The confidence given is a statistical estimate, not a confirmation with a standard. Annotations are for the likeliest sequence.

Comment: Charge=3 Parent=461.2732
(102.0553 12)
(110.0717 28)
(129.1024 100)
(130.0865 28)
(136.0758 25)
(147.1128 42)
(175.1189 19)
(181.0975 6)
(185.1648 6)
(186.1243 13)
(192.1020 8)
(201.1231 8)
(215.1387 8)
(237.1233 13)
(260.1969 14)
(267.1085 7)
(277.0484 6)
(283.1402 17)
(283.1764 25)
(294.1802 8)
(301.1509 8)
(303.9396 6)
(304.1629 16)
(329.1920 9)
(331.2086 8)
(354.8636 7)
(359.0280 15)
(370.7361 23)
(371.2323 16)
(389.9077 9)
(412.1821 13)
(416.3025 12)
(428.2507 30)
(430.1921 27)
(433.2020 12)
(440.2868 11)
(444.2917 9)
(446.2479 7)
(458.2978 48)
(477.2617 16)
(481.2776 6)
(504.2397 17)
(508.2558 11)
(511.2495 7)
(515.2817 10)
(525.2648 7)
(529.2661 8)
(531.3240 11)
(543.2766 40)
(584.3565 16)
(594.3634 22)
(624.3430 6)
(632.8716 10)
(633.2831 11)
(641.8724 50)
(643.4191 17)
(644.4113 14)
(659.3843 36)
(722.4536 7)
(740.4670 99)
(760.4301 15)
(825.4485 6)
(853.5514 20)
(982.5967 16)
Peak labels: imm(E) at 102.0553 | y1-H2O at 129.1024 | y1-NH3 at 130.0865 | y1 at 147.1128 | b4-NH3++ at 192.1020 | y2 at 260.1969 | int(PGK) at 283.1764 | int(N(deam)GK) at 301.1509 | y7++ at 370.7361 | int(KEL) at 371.2323 | y11+++ at 389.9077 | y12+++ at 428.2507 | int(N(deam)GKE) at 430.1921 | y4-H2O at 440.2868 | y4 at 458.2978 | int(PGKPT) at 481.2776 | b5-H2O at 511.2495 | b5 at 529.2661 | y11++ at 584.3565 | int(PGKPTI) at 594.3634 | y12-H2O++ at 632.8716 | y12++ at 641.8724 | y6 at 643.4191 | y7-H2O at 722.4536 | y7 at 740.4670 | y8 at 853.5514 | y9 at 982.5967
Call: VN(deam)GKELPGKPTIK (99%)
Modifications: deamidation on N2 | Theoretical neutral mass: 1380.7977 Da | Mass error: +0.1 ppm | Share of listed intensity explained: 59% | Backbone bonds with an ion: 9 of 12 | Source protein: Myosin-binding protein C, fast-type (Mybpc2, Q5XKE0) | Position in protein: 71-83 | Protein's organism: Mus musculus | Stretches of unproven order: G3-K4, G8-K9, P10-T11

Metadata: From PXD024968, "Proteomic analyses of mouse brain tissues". Material from Mus musculus was analysed. Protease: trypsin. Instrument and fragmentation method: Q Exactive HF, HCD.